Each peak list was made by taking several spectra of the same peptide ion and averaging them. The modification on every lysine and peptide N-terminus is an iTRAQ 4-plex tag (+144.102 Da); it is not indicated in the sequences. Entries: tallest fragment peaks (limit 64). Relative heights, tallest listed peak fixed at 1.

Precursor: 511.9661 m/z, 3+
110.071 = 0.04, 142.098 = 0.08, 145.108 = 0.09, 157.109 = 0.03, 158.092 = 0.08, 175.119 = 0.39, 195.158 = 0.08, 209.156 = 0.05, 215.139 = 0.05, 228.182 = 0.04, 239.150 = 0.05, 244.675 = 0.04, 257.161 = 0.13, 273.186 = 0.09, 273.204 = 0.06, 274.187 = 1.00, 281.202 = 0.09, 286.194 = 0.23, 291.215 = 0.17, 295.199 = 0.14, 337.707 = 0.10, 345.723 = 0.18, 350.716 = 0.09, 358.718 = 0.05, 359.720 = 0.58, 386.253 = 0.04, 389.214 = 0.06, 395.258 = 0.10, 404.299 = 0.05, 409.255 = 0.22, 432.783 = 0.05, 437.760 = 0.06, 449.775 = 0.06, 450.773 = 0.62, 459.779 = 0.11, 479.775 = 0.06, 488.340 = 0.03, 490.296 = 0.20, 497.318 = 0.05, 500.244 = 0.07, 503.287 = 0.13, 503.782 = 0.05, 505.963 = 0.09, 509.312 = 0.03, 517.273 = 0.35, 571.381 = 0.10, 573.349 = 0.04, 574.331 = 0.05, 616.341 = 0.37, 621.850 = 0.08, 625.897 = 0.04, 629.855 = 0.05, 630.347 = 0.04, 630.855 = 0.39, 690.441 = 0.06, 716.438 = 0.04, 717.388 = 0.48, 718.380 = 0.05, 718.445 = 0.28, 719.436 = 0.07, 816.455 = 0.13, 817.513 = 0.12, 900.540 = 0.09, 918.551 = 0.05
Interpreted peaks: 175.119 = y1 +R; 274.187 = y2 +V; 389.214 = y3 +D; 517.273 = y4 +Q; 616.341 = y5 +V; 717.388 = y6 +T; 816.455 = y7 +V; 209.156 = b1++ +K; 488.340 = b2 +A; 244.675 = b2++; 295.199 = b3++ +T; 359.720 = b4++ +E; 409.255 = b5++ +V; 918.551 = b6 +T; 459.779 = b6++; 509.312 = b7++ +V; 630.855 = b9++ +QD; 157.109 = y1-H2O; 158.092 = y1-NH3; 257.161 = y2-NH3; 500.244 = y4-NH3; 571.381 = b3-H2O; 286.194 = b3-H2O++; 350.716 = b4-H2O++; 900.540 = b6-H2O; 450.773 = b6-H2O++; 621.850 = b9-H2O++; 505.963 = parent-H2O+++; 145.108 = intact tag; 718.380 = y6 M+1
What it could be:
* KATEVTVQDVR (prob. 99%)
Elemental formula: C60[13C]6H116N18[15N]2O21
Intensity explained: 70%
Bonds covered: 10 of 10
Residues whose order the peaks leave open: none

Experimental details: Sampled organism(s): Plasmodium falciparum. The method of fragmentation was HCD.